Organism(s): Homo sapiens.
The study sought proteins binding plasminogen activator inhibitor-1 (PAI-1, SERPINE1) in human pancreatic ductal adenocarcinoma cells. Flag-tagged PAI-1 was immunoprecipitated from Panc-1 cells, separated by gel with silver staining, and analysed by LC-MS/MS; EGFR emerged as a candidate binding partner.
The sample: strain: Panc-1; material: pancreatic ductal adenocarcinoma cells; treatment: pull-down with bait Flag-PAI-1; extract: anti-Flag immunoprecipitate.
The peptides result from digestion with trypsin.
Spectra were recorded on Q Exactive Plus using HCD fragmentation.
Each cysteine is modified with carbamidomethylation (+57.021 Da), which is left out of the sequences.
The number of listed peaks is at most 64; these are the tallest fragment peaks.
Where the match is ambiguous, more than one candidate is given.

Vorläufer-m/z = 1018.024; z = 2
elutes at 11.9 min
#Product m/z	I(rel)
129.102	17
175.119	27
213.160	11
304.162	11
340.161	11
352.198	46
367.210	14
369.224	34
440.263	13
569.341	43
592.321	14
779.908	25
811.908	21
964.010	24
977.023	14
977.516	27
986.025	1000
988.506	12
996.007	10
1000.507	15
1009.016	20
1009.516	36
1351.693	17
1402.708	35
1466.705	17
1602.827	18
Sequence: IVAERPGTNSTGPAPM[+15.9949]APPR
Confidence in the match: strong
Lower-ranked matches: n/a
Bond coverage: 7 of 19
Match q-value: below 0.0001
From protein: Transcription intermediary factor 1-beta (TRIM28, Q13263)
Organism: Homo sapiens
Observed mass: 2034.033 Da
Fragment matches:
  175.12 y1
  213.16 b2
  352.20 y3-NH3
  369.22 y3
  440.26 y4
  569.34 b5
  779.91 y16-CH4SO^2+
  811.91 y16^2+
  986.03 parent-CH4SO^2+
  1009.02 parent-H2O^2+
  1009.52 parent-NH3^2+
  1351.69 b14
  1402.71 y15-CH4SO
  1466.71 y15
  1602.83 b17-CH4SO